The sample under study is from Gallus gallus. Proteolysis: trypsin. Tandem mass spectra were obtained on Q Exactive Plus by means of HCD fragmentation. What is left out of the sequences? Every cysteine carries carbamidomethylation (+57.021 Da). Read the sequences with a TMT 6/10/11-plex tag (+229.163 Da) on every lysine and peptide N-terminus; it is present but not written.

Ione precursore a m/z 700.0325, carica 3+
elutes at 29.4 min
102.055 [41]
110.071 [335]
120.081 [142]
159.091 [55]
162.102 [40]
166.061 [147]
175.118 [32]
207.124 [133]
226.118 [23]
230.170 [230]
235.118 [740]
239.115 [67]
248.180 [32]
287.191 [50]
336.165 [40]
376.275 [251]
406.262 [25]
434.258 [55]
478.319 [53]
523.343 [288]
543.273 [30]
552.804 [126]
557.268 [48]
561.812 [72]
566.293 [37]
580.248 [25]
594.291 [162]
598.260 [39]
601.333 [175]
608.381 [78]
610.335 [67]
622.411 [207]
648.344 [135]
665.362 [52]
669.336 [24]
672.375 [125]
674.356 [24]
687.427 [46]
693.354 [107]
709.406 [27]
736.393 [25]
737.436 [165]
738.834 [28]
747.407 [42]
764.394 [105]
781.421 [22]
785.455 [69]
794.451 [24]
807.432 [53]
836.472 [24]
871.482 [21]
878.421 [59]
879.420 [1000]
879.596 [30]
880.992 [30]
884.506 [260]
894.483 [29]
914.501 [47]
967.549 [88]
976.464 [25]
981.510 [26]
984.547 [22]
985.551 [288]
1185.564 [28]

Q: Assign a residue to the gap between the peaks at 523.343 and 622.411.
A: A residue mass of 99.068, that of valine (V), matches the observed gap of 99.068.

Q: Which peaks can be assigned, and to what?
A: y1 = 376.275, y2 = 523.343, y3 = 622.411, y4 = 737.436, y5 = 884.506, y6 = 985.551, y7^2+ = 561.812, y8^2+ = 610.335, b1 = 287.191, b2 = 434.258, b3 = 594.291, b4 = 693.354, b5 = 764.394, b6 = 879.420, b7 = 976.464, b8^2+ = 557.268, b11^2+ = 738.834, y6-H2O = 967.549, y7-H2O^2+ = 552.804, y8-H2O^2+ = 601.333, a2 = 406.262, a3 = 566.293, a4 = 665.362, int(PH-CO) = 207.124, int(PH) = 235.118, int(HT) = 239.115, int(PHT) = 336.165, int(PHTFD) = 598.260, Imm-H = 110.071, Imm-F = 120.081, intact tag = 230.170

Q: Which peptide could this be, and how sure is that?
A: GFCVADPHTFDVFK [very strong, 99%]

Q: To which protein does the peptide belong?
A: Complement C4A (Chido/Rodgers blood group) (C4A, A0A8V0XH43), residues 805 to 818 (not unique: other genes encoding it, 1).

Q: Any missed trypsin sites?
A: It has none.

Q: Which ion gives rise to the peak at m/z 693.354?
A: m/z 693.354: b4, the first 4 residues (GFCV), charge 1+.

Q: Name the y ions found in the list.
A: y1, y2, y3, y4, y5, y6, y7 and y8.